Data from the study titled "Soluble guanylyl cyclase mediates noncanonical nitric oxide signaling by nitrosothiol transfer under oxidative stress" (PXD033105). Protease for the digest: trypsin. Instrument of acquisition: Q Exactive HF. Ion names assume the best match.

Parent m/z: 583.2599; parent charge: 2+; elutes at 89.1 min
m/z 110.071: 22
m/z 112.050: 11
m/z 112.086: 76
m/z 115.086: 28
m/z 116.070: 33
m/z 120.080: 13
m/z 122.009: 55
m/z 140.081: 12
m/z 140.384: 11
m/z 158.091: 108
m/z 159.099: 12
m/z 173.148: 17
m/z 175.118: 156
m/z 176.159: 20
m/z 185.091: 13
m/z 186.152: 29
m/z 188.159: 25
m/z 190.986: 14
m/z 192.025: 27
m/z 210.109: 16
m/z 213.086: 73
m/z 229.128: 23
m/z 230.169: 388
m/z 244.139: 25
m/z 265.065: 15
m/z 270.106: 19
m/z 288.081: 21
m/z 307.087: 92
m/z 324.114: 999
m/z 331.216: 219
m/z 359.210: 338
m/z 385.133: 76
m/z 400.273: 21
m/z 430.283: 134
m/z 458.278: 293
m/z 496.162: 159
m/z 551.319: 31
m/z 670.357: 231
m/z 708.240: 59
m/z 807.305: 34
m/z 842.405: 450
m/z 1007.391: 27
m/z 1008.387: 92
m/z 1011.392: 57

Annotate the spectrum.
175.118 (y1 +R), 324.114 (y2 +C(mmts)), 496.162 (y4 +GD), 708.240 (y6 +PD), 807.305 (y7 +V), 359.210 (b1 +(tmt)-E), 458.278 (b2 +V), 670.357 (b4 +PD), 842.405 (b6 +GD), 158.091 (y1-NH3), 307.087 (y2-NH3), 331.216 (a1), 430.283 (a2), 185.091 (internal PD-CO), 213.086 (internal PD), 270.106 (internal PDG), 288.081 (internal DGD), 385.133 (internal PDGD), 112.086 (Imm-R-NH3), 230.169 (whole tag)

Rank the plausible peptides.
(tmt)-EVPDGDC(mmts)R
Reliability: high
Lower-ranked matches: nothing close